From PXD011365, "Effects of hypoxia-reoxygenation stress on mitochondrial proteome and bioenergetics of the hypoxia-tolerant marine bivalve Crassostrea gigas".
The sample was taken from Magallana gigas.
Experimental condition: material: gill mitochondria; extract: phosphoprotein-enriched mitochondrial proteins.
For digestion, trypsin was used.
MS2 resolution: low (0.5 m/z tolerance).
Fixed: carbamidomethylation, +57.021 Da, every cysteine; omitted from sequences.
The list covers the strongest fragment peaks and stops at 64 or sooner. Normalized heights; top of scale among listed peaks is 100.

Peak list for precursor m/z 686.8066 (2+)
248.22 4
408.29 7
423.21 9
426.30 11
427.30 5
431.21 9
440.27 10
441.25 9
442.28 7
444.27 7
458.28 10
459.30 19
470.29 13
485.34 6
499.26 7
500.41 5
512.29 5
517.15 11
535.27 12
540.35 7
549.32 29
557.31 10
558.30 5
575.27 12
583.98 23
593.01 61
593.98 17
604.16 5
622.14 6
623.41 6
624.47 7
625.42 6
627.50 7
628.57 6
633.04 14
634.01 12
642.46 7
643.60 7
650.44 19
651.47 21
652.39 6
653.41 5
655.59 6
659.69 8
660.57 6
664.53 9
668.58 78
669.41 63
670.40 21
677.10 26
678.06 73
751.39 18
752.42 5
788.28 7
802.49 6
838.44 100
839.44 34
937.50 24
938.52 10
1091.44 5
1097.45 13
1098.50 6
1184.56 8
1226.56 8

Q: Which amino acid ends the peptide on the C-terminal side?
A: The residue is lysine (K).

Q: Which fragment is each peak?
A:
248.22,a3
408.29,a4
517.15,b5-H2O
535.27,b5
549.32,y4
583.98,y10-H2O++
593.01,y10++
622.14,b6
650.44,y5
678.06,parent-H2O++
751.39,y6
752.42,y6 M+1
838.44,y7
839.44,y7 M+1
937.50,y8
938.52,y8 M+1
1097.45,b10 or y9
1184.56,y10
1226.56,b11

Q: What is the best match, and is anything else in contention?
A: STSCVSTTCIEK (very high)

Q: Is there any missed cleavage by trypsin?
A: Missed cleavages: none.